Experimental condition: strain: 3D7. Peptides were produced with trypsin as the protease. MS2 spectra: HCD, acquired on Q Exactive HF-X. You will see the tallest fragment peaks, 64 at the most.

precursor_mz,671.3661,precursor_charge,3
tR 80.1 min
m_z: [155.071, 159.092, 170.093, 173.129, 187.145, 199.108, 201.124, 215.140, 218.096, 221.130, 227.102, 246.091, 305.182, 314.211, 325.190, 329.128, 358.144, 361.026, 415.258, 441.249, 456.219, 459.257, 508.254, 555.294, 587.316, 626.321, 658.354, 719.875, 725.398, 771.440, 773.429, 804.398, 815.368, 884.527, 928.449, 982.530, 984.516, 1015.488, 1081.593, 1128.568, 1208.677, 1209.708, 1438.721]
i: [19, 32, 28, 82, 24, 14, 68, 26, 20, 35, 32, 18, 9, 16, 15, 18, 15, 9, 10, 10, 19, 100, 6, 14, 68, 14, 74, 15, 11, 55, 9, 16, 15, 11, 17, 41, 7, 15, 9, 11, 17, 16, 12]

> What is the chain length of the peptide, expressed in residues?
Residues: 21.

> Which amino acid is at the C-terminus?
Residue: lysine (K).

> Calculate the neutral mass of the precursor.
Using (m/z − 1.00728) × 3, the mass is 2011.076 Da.

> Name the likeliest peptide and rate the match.
SIITSGNMPNLLLAGAPGTGK 99%

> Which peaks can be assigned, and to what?
305.182 = y3 | 459.257 = y5 | 587.316 = y7 | 658.354 = y8 | 771.440 = y9 | 884.527 = y10 | 201.124 = b2 | 314.211 = b3 | 415.258 = b4 | 804.398 = b8 | 1015.488 = b10 | 1128.568 = b11 | 441.249 = y5-H2O | 221.130 = y5-H2O++ | 173.129 = a2 | 187.145 = internal IT-CO | 215.140 = internal IT | 218.096 = internal NM-CO | 246.091 = internal NM | 325.190 = internal PNL

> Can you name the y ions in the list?
y3, y5, y7, y8, y9 and y10.